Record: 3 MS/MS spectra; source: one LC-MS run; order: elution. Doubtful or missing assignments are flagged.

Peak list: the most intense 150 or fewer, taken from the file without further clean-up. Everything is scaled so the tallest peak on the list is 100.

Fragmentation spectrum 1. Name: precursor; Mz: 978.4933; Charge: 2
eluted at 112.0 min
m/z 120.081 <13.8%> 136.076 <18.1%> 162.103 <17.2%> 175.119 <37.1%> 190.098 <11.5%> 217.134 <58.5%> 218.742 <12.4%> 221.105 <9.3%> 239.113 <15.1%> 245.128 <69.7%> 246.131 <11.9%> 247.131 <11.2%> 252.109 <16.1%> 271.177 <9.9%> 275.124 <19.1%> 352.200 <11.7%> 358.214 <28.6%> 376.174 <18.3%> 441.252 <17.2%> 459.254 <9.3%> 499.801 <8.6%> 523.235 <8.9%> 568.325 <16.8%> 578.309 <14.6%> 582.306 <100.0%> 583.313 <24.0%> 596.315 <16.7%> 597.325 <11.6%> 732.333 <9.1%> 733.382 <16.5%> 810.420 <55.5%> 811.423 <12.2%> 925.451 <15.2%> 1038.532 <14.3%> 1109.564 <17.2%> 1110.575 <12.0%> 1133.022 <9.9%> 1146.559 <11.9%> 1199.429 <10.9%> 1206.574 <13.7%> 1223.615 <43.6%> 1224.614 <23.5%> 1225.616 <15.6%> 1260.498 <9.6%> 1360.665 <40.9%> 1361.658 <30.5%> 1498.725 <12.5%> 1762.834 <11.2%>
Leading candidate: PFITHHNALDIDMYLR (confidence 99%)
Calculated mass: 1954.9724 Da
Protein match: Lysine--tRNA ligase (lysS, B4F0M6)
Residues whose order the peaks leave open: P1-F2, I11-D12, M13-L15
Annotation: 120.08 (imm. F) | 136.08 (imm. Y) | 175.12 (y(1)) | 217.13 (a(2)) | 221.11 (internal-TH-H2O) | 239.11 (internal-TH) | 245.13 (b(2)) | 246.13 (b(2) 13C) | 247.13 (internal-HH-CO) | 252.11 (internal-HN) | 271.18 (y(2)-NH3) | 275.12 (internal-HH) | 352.20 (internal-ITH) | 358.21 (b(3)) | 376.17 (internal-THH) | 441.25 (b(4)-H2O) | 459.25 (b(4)) | 568.33 (a(5)) | 578.31 (b(5)-H2O) | 582.31 (y(4)) | 583.31 (y(4) 13C) | 596.32 (b(5)) | 733.38 (b(6)) | 810.42 (y(6)) | 811.42 (y(6) 13C) | 925.45 (y(7)) | 1038.53 (y(8)) | 1109.56 (y(9)) | 1110.58 (y(9) 13C) | 1146.56 (b(10)) | 1206.57 (y(10)-NH3) | 1223.62 (y(10)) | 1224.61 (y(10) 13C) | 1225.62 (y(10) 13C2) | 1360.67 (y(11)) | 1361.66 (y(11) 13C)

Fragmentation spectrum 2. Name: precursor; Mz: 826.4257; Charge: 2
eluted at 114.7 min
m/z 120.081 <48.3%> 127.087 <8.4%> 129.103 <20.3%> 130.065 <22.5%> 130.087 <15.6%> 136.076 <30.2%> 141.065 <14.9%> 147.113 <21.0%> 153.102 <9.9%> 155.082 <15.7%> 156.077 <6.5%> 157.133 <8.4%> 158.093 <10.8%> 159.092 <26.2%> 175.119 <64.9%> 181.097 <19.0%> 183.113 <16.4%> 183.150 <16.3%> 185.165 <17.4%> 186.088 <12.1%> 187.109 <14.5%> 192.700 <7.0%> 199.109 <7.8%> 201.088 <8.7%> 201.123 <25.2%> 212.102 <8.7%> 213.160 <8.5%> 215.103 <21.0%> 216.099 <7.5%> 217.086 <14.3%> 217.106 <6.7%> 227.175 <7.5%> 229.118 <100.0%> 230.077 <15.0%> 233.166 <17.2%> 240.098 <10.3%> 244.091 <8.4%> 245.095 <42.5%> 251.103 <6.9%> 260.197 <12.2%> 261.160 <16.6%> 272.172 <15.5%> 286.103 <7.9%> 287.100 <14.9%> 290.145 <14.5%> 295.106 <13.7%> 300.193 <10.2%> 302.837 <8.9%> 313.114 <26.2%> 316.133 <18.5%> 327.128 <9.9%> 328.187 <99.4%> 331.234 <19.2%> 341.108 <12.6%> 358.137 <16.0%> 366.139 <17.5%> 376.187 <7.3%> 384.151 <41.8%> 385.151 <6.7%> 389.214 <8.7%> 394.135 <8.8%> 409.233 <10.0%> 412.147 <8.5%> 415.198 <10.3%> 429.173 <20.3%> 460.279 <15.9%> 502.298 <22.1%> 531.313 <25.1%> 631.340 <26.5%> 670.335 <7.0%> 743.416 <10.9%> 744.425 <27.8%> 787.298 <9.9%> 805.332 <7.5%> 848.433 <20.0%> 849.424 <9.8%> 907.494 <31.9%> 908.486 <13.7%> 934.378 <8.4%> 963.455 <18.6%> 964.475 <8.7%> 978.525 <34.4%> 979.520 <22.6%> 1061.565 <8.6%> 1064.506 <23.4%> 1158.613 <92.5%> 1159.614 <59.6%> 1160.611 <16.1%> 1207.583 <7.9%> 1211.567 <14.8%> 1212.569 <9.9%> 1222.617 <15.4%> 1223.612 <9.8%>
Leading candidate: IDVLFTDSTEAEAIK (confidence 99%)
Calculated mass: 1650.8352 Da
Protein match: UDP-glucose 6-dehydrogenase (ugd, B4F145)
Residues whose order the peaks leave open: I1-D2, S8-E10
Annotation: 120.08 (imm. F) | 129.10 (y(1)-H2O) | 130.09 (y(1)-NH3) | 147.11 (y(1)) | 201.12 (a(2)) | 229.12 (b(2)) | 260.20 (y(2)) | 300.19 (a(3)) | 328.19 (b(3)) | 331.23 (y(3)) | 460.28 (y(4)) | 531.31 (y(5)) | 848.43 (y(8)) | 963.46 (y(9)) | 1064.51 (y(10)) | 1211.57 (y(11)) | 1212.57 (y(11) 13C)

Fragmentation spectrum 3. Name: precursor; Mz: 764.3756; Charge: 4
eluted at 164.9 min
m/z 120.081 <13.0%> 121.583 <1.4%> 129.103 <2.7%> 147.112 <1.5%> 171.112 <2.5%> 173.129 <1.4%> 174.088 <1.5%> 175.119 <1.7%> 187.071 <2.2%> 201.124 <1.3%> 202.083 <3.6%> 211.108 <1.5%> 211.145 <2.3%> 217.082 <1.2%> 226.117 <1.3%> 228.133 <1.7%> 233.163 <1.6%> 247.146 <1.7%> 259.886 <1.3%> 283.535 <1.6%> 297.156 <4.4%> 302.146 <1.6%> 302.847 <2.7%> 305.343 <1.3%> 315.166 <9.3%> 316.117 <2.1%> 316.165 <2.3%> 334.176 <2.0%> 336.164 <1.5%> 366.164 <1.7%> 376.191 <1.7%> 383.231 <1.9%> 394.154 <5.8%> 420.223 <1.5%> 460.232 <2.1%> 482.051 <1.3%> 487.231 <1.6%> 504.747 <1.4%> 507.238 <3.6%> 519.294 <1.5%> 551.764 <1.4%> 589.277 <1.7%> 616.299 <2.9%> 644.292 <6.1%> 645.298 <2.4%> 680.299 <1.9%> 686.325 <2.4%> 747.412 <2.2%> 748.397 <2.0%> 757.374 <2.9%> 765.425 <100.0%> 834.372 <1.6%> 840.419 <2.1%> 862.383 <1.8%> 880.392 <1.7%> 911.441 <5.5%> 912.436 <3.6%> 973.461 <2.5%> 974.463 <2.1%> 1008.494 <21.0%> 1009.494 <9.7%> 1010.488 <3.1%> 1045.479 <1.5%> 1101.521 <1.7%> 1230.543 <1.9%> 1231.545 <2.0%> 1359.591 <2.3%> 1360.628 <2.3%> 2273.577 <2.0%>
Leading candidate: C(pyrocam)LHLHLTDAGEEFLNSLLPPQHEC(cam)LK (confidence 70%) or other (confidence 30%)
Annotation: 120.08 (imm. F) | 129.10 (y(1)-H2O) | 147.11 (y(1)) | 173.13 (internal-SL-CO) | 174.09 (internal-NS-CO) | 187.07 (internal-DA) | 201.12 (internal-SL) | 202.08 (internal-NS) | 211.15 (internal-LP) | 217.08 (internal-TD) | 226.12 (internal-PQ) | 228.13 (internal-LN) | 297.16 (internal-LNS-H2O) | 315.17 (internal-LNS) | 366.16 (a(3)) | 394.15 (b(3)) | 420.22 (y(3)) | 460.23 (internal-PPQH) | 487.23 (b(8)^2) | 504.75 (y(8)^2) | 507.24 (b(4)) | 616.30 (a(5)) | 644.29 (b(5)) | 645.30 (b(5) 13C) | 680.30 (b(12)^2) | 686.33 (y(5)) | 757.37 (b(6)) | 840.42 (b(7)-H2O) | 911.44 (y(7)) | 973.46 (b(8)) | 974.46 (b(8) 13C) | 1008.49 (y(8)) | 1009.49 (y(8) 13C) | 1101.52 (b(10)) | 1230.54 (b(11)) | 1231.55 (b(11) 13C) | 1359.59 (b(12))

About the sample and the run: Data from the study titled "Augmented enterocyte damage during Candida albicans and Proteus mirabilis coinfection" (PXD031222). The study covers Candida albicans and Proteus mirabilis HI4320. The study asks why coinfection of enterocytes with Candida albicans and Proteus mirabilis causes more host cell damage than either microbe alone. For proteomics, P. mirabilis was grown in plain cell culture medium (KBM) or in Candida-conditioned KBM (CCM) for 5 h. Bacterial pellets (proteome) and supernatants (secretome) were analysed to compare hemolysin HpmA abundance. Experimental condition: strain: HI4320; medium: KBM cell culture medium; treatment: none (unconditioned medium); time: 5 h. The digest was prepared with trypsin. The spectra were recorded on Q Exactive HF.